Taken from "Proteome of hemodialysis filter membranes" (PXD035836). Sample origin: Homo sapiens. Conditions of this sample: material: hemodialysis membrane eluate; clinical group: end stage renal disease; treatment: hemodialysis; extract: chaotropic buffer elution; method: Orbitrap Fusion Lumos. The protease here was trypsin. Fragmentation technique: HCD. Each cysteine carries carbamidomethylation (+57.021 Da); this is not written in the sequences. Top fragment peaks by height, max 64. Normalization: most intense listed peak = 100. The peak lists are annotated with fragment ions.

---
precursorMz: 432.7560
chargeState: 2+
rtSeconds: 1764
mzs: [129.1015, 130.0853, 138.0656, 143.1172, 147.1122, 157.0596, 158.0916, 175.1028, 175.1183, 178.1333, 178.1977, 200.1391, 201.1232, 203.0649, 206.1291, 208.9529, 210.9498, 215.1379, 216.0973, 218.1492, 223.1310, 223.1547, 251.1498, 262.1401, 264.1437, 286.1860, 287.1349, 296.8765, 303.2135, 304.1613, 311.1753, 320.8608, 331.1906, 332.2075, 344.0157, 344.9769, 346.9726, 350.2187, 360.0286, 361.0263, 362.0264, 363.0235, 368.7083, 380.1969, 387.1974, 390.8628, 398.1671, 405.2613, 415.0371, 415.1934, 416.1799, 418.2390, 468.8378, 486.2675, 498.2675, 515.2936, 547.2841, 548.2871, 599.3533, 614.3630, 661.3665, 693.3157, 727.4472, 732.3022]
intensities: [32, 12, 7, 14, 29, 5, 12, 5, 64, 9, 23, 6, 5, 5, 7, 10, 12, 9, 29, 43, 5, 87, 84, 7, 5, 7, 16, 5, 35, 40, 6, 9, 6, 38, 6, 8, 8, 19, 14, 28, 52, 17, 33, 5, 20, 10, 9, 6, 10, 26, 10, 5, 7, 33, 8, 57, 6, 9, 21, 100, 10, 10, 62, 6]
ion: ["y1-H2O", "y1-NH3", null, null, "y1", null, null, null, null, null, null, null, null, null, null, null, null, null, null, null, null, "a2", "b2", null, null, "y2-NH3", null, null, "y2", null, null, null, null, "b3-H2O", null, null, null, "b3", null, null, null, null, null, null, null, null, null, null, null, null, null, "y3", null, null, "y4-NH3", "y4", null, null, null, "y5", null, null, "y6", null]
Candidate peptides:
  HLVPDRK: almost certain, 99%
Mods: none | Share of listed intensity explained: 44% | Bond coverage: 6 of 6 | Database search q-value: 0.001 | Source protein: Complement factor H (CFH, P08603) | Protein positions: 577-583 | Protein's organism: Homo sapiens | Measured neutral mass: 863.497 Da | Order not shown by the fragments: none